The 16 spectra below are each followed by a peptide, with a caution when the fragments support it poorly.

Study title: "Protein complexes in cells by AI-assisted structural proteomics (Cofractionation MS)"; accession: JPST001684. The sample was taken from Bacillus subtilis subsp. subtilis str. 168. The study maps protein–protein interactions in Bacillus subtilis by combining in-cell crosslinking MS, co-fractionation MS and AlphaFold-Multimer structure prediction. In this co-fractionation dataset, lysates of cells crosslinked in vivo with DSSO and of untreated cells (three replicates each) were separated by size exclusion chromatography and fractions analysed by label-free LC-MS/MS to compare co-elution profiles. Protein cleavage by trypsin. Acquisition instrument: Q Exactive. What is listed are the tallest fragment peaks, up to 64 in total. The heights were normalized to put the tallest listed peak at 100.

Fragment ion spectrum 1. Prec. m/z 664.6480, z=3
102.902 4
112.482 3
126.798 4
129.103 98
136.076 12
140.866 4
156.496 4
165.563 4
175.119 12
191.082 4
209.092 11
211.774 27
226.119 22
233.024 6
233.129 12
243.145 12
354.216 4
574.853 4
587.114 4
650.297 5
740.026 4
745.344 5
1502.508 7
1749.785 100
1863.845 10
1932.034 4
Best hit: KNPYYYLREDEATC[+71.0371]R
Certainty: probable, 90%
Source protein: Fructose-1,6-bisphosphatase class 3 (fbp, Q45597)
Peak assignments:
- y13, 1749.785
- b2-NH3, 226.119
- y1, 175.119
- b2, 243.145
- imm. Y, 136.076
- y14, 1863.845
- y5, 650.297
- y11²⁺, 745.344

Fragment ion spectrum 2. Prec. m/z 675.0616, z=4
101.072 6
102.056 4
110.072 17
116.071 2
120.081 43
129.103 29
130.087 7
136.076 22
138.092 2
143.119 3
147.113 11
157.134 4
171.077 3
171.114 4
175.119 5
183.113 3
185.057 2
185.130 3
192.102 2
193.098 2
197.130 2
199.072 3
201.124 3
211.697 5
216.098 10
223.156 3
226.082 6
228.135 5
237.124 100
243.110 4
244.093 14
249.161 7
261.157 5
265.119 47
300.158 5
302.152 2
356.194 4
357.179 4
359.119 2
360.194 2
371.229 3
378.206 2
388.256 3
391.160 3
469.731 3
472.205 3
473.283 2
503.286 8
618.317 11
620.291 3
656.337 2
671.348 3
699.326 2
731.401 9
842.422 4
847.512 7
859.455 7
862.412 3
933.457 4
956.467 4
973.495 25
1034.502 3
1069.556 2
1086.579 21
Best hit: NEIYKNEFVFNEFEHHETENK
Certainty: probable, 90%
Source protein: Uncharacterized protein YddK (yddK, P96648); Order taken from the database: N1-E2, Y4-H16, E17-E19
Peak assignments:
- y4-H2O²⁺, 237.124
- imm. F, 120.081
- y1-H2O, 129.103
- imm. Y, 136.076
- imm. H, 110.072
- b2, 244.093
- y1, 147.113
- a2, 216.098
- y1-NH3, 130.087
- b2-H2O, 226.082
- y2, 261.157
- imm. E, 102.056
- b3, 357.179
- internal-NEF, 391.160
- y5, 620.291

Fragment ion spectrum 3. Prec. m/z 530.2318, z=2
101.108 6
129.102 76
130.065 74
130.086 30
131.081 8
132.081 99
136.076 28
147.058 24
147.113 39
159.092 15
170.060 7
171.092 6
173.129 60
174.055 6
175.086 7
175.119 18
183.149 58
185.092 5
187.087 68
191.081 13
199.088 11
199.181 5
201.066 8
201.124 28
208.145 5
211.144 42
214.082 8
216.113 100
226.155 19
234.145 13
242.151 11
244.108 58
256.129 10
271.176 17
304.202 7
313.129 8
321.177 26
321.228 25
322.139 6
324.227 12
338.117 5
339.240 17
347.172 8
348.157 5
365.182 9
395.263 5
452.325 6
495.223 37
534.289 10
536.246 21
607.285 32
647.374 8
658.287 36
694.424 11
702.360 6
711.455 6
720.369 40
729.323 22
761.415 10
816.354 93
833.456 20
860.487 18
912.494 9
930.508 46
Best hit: GWSAYC[+71.0371]SSK
Certainty: probable, 90%
Source protein: Benzil reductase ((S)-benzoin forming) (yueD, O32099)
Peak assignments:
- a2, 216.113
- y7, 816.354
- y1-H2O, 129.102
- b2, 244.108
- y1, 147.113
- y4, 495.223
- y5, 658.287
- y1-NH3, 130.086
- imm. Y, 136.076
- y3, 321.177
- y6, 729.323
- imm. W, 159.092
- y2, 234.145
- b3-H2O, 313.129
- imm. K, 101.108
- internal-SAY, 322.139

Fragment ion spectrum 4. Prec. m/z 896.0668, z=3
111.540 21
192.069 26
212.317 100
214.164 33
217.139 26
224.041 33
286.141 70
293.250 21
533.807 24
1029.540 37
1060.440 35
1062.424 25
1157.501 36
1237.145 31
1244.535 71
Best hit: MIETFQDSEYVVSPSGSC[+71.0371]TTMFR
Certainty: possible, 60%
Peak assignments:
- b10, 1244.535
- y10, 1157.501
- y9, 1060.440
- a2, 217.139

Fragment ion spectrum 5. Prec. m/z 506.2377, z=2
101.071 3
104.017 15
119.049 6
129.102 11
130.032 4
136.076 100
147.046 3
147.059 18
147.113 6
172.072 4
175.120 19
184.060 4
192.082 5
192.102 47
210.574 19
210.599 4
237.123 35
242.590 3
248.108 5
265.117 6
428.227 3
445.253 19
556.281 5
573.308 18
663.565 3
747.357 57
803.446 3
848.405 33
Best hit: YTC[+71.0371]QNGVR
Certainty: probable, 90%
Source protein: Uncharacterized zinc protease YmxG (ymxG, Q04805)
Peak assignments:
- imm. Y, 136.076
- y6, 747.357
- a2, 237.123
- y7, 848.405
- y1, 175.120
- y4, 445.253
- y5, 573.308
- b2, 265.117
- y5-NH3, 556.281
- internal-NG, 172.072
- imm. Q, 101.071
- y4-NH3, 428.227

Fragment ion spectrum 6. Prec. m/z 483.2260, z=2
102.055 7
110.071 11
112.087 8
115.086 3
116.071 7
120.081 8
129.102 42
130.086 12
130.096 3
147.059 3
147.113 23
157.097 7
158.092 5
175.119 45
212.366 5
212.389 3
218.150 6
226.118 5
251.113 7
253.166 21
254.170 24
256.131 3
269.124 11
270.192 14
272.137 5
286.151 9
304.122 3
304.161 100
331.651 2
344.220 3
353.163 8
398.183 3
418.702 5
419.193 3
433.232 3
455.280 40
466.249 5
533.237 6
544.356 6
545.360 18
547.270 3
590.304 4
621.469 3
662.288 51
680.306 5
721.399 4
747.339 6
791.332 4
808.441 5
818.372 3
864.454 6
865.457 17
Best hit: ERFNDER
Certainty: confident, 99%
Source protein: DNA gyrase subunit A (gyrA, P05653); Order taken from the database: none
Peak assignments:
- y2, 304.161
- b5, 662.288
- y1, 175.119
- b2-NH3, 269.124
- b2, 286.151
- imm. F, 120.081
- imm. R-NH3, 112.087
- a1, 102.055
- y4, 533.237
- y5, 680.306
- y6²⁺, 418.702
- y1-NH3, 158.092
- b6, 791.332
- b4, 547.270
- y3, 419.193
- b5²⁺, 331.651

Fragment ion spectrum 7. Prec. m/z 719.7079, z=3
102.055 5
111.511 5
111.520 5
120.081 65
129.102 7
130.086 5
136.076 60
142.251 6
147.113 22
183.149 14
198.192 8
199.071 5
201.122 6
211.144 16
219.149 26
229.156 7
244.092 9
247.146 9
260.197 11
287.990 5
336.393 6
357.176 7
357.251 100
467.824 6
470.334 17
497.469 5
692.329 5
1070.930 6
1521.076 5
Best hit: FVTDQTISFYENEIIPLK
Certainty: probable, 90%
Source protein: Beta-galactosidase GanA (ganA, O07012); Order taken from the database: F1-V2, T3-T6, I7-I14
Peak assignments:
- y3, 357.251
- imm. F, 120.081
- imm. Y, 136.076
- a2, 219.149
- y1, 147.113
- y4, 470.334
- internal-IP, 211.144
- internal-IP-CO, 183.149
- y2, 260.197
- b2, 247.146
- internal-DQ, 244.092
- internal-NEI, 357.176
- y1-H2O, 129.102
- internal-VT, 201.122
- b6, 692.329
- imm. E, 102.055
- y1-NH3, 130.086

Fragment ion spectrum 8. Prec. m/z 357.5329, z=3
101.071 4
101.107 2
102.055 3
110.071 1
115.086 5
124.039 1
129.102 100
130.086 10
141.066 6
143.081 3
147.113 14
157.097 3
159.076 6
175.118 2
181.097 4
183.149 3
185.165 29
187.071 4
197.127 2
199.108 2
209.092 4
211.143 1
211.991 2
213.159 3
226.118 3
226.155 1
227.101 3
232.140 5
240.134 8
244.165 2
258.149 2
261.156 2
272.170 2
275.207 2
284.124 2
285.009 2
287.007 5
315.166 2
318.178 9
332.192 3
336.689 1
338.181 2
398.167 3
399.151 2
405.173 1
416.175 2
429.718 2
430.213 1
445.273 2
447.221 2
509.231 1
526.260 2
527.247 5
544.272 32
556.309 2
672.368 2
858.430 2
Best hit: IVGEKPEGNK
Certainty: confident, 99%
Source protein: Amino-acid carrier protein AlsT (alsT, Q45068); Order taken from the database: I1-V2, G3-E4
Peak assignments:
- y1-H2O, 129.102
- y5, 544.272
- a2, 185.165
- y1, 147.113
- y1-NH3, 130.086
- y3, 318.178
- y5-NH3, 527.247
- internal-PEGN, 398.167
- b2, 213.159
- imm. E, 102.055
- y5-H2O, 526.260
- y6, 672.368
- y4, 447.221
- imm. K, 101.107
- internal-GEK, 315.166
- y2, 261.156
- internal-PEG, 284.124
- y8²⁺, 429.718
- y8, 858.430
- y6²⁺, 336.689

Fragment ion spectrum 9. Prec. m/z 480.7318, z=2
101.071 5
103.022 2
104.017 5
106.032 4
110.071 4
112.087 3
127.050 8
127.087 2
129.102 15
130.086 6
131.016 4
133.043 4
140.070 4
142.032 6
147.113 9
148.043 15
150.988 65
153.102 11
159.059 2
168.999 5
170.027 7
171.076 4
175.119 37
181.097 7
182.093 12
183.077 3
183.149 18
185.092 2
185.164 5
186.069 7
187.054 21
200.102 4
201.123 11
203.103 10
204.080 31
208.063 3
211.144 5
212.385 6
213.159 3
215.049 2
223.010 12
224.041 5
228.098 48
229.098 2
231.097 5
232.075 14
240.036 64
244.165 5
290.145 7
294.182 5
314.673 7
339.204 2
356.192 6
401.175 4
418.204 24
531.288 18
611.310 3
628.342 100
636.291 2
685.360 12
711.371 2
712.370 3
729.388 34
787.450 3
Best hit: GC[+71.0371]TPLQDR
Certainty: probable, 90%
Source protein: Asparagine synthetase [glutamine-hydrolyzing] 1 (asnB, P54420)
Peak assignments:
- y5, 628.342
- y1, 175.119
- y6, 729.388
- a2, 204.080
- y3, 418.204
- y4, 531.288
- b2, 232.075
- y5²⁺, 314.673
- y2, 290.145
- y6-H2O²⁺, 356.192
- imm. Q, 101.071
- y3-NH3, 401.175
- y5-NH3, 611.310
- imm. R-NH3, 112.087
- y6-NH3, 712.370
- internal-PLQ, 339.204
- y6-H2O, 711.371

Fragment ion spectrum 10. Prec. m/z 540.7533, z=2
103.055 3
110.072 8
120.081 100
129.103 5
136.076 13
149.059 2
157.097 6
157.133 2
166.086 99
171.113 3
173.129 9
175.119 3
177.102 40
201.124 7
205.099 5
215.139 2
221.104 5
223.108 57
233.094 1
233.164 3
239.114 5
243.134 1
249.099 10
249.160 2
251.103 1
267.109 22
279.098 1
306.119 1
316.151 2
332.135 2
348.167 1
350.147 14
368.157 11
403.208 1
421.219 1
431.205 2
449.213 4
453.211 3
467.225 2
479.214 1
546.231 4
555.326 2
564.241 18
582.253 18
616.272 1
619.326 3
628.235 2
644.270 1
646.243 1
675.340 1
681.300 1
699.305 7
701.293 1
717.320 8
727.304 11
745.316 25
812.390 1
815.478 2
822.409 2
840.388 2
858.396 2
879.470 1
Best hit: TGKETEEMR
Certainty: probable, 85%
Source protein: Phage-like element PBSX protein XkdF (xkdF, P54326); Order taken from the database: T1-T5, E6-M8
Peak assignments:
- y4, 564.241
- y4-H2O, 546.231
- y1, 175.119
- y7-NH3²⁺, 453.211

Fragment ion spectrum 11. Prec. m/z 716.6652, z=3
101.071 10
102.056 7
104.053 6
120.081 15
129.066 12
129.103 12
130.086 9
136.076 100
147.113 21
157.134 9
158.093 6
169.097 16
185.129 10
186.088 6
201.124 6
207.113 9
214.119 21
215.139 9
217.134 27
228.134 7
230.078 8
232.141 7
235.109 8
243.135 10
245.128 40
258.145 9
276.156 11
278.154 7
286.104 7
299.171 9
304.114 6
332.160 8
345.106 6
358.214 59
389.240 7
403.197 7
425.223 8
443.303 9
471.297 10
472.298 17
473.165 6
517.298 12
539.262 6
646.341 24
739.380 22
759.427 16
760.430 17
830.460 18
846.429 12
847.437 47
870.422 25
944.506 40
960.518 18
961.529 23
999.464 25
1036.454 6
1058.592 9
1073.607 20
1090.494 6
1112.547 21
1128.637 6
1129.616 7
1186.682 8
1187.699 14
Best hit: GGVYSEGPM[+15.9949]AALEMSLNFMK
Certainty: probable, 90%
Source protein: FMN-dependent NADH:quinone oxidoreductase 1 (azoR1, O35022); Order taken from the database: G1-V3, Y4-A11, S15-L16
Peak assignments:
- imm. Y, 136.076
- y7, 870.422
- y8, 999.464
- y6, 739.380
- y1, 147.113
- b3, 214.119
- y9, 1112.547
- imm. F, 120.081
- y1-H2O, 129.103
- y1-NH3, 130.086
- y3, 425.223
- y2, 278.154
- imm. E, 102.056
- y4, 539.262
- imm. M, 104.053

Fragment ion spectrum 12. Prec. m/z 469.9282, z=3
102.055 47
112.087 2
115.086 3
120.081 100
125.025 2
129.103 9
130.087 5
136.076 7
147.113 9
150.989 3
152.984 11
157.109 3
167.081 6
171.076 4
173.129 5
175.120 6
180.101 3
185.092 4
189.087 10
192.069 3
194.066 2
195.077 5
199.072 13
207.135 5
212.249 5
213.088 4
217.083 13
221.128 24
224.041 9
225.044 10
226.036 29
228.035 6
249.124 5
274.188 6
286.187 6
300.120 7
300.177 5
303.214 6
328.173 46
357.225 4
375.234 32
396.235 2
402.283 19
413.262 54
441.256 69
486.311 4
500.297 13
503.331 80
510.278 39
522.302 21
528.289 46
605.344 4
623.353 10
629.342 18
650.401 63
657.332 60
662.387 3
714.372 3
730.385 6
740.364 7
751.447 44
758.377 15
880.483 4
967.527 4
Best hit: RGGGISETFTVRK
Certainty: confident, 99%
Source protein: Large ribosomal subunit protein bL19 (rplS, O31742); Order taken from the database: R1-G4
Peak assignments:
- imm. F, 120.081
- y4, 503.331
- b5, 441.256
- y5, 650.401
- b7, 657.332
- a5, 413.262
- imm. E, 102.055
- b6, 528.289
- b4, 328.173
- y6, 751.447
- b6-H2O, 510.278
- internal-TF-CO, 221.128
- y3, 402.283
- a7, 629.342
- b8, 758.377
- internal-SE-H2O, 199.072
- a6, 500.297
- internal-SE, 217.083
- internal-SE-CO, 189.087
- y1, 147.113
- y1-H2O, 129.103
- b8-H2O, 740.364
- y2-NH3, 286.187
- y2, 303.214
- a8, 730.385
- y1-NH3, 130.087
- a4, 300.177
- internal-TF, 249.124
- y8, 967.527
- internal-TVR, 357.225
- y7, 880.483
- imm. R-NH3, 112.087

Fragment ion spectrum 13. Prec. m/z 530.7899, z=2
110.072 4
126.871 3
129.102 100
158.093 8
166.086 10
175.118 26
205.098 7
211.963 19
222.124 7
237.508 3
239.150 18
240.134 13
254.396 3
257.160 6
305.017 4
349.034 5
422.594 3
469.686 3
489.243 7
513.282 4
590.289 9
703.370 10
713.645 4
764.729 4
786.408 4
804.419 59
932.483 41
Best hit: KQTLTNAER
Certainty: confident, 99%
Source protein: DNA mismatch repair protein MutS (mutS, P49849); Order taken from the database: N6-E8
Peak assignments:
- y7, 804.419
- y8, 932.483
- y1, 175.118
- b2-H2O, 239.150
- b2-NH3, 240.134
- y6, 703.370
- y5, 590.289
- y1-NH3, 158.093
- y4, 489.243
- b2, 257.160
- y7-H2O, 786.408

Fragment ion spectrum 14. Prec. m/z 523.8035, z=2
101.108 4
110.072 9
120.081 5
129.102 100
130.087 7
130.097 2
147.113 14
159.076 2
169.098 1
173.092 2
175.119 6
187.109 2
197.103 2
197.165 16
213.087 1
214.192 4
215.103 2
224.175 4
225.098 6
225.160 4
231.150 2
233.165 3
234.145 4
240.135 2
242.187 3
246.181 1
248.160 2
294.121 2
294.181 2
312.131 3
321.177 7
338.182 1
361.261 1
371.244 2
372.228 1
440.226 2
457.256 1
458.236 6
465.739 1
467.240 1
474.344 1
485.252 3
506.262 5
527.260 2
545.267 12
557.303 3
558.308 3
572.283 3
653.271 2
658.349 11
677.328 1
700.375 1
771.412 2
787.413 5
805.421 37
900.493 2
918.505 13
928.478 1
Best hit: KIFISHSSK
Certainty: confident, 99%
Source protein: Uncharacterized protein YddK (yddK, P96648); Order taken from the database: none
Peak assignments:
- y1-H2O, 129.102
- y7, 805.421
- y1, 147.113
- y8, 918.505
- y5, 545.267
- y6, 658.349
- imm. H, 110.072
- y1-NH3, 130.087
- y3, 321.177
- internal-SH, 225.098
- y4, 458.236
- y7-H2O, 787.413
- imm. F, 120.081
- b2-H2O, 224.175
- b2-NH3, 225.160
- y2, 234.145
- a1, 101.108
- a2, 214.192
- internal-SHS, 312.131
- b2, 242.187
- internal-FISH, 485.252
- y5-H2O, 527.260
- b8, 900.493
- y4-H2O, 440.226
- internal-SHS-H2O, 294.121
- b3-H2O, 371.244
- internal-SH-CO, 197.103
- a3, 361.261
- b3-NH3, 372.228
- internal-ISH, 338.182

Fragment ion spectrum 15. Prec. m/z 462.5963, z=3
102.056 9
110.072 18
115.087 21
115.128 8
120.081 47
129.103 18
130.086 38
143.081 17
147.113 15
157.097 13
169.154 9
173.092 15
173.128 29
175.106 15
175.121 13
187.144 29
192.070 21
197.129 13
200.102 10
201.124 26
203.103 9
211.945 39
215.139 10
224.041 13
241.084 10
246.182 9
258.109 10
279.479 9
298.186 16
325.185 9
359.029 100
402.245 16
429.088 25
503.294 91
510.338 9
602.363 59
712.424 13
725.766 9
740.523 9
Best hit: AASLAQEIVTLNR
Certainty: probable, 90%
Source protein: DNA primase (dnaG, P05096); Order taken from the database: S3-I8, L11-N12
Peak assignments:
- y4, 503.294
- y5, 602.363
- a2, 115.087
- b2, 143.081
- y3, 402.245
- y1, 175.121
- imm. E, 102.056
- b4-H2O, 325.185

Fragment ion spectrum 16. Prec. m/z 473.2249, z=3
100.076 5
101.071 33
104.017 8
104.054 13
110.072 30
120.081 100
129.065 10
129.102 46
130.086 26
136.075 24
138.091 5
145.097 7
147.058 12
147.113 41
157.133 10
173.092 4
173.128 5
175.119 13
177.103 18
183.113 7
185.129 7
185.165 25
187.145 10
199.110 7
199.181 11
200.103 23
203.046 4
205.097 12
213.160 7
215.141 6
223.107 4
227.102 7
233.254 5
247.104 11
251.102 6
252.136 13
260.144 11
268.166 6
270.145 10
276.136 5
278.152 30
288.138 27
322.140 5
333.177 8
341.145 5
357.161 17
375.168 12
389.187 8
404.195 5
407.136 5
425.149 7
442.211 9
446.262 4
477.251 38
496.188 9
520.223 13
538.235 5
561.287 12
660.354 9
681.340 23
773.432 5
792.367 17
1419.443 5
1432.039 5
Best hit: IC[+71.0371]SYAQGFAQMK
Certainty: probable, 90%
Source protein: 6-phosphogluconate dehydrogenase, NADP(+)-dependent, decarboxylating (gndA, P80859)
Peak assignments:
- imm. F, 120.081
- y1-H2O, 129.102
- y1, 147.113
- y4, 477.251
- imm. Q, 101.071
- y2, 278.152
- b2, 288.138
- y1-NH3, 130.086
- imm. Y, 136.075
- y6, 681.340
- internal-AQ, 200.103
- internal-GF-CO, 177.103
- b3-H2O, 357.161
- y7-NH3, 792.367
- imm. M, 104.054
- b4-H2O, 520.223
- internal-GF, 205.097
- b3, 375.168
- a2, 260.144
- internal-C[+71.0371]SYA, 496.188
- y3-NH3, 389.187
- internal-C[+71.0371]SY, 425.149
- internal-SY, 251.102
- internal-GFA, 276.136
- internal-AQGF, 404.195
- internal-SYA, 322.140
- b4, 538.235
- internal-C[+71.0371]SY-H2O, 407.136
- internal-SY-CO, 223.107